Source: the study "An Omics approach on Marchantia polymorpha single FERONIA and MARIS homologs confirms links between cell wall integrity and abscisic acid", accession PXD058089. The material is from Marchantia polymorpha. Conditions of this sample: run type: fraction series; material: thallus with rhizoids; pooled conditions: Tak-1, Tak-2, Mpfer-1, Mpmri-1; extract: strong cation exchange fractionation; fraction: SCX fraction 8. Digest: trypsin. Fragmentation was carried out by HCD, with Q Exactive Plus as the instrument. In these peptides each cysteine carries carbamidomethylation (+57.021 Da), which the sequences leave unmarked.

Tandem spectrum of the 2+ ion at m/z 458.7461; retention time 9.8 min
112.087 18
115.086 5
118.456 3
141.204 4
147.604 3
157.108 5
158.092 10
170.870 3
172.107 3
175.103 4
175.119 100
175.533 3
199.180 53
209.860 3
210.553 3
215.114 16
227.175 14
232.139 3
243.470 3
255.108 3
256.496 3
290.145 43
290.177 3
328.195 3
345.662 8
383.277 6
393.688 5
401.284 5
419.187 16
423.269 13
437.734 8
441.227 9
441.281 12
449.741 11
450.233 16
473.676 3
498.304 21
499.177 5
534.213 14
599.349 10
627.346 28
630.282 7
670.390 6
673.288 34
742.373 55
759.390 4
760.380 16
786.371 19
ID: LIRDEDR
ID confidence: near certain
Chemical formula: C37H65N13O14 | Theoretical neutral mass: 915.4774 Da | Precursor error: +0.3 ppm | Matched intensity: 76% | Backbone bonds with an ion: 5 of 6 | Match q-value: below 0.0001 | Precursor neutral mass: 915.478 Da
Identified fragments: y1 (175.12), b6 (742.37), a2 (199.18), y2 (290.15), y5-NH3 (673.29), b5 (627.35), b4 (498.30), y6-NH3 (786.37), imm. R-NH3 (112.09), y3 (419.19), precursor-NH3^2 (450.23), b2 (227.18), y4 (534.21), precursor-H2O^2 (449.74), y1-NH3 (158.09), a5 (599.35), y5^2 (345.66), b3 (383.28), y6-NH3^2 (393.69), y1-H2O (157.11)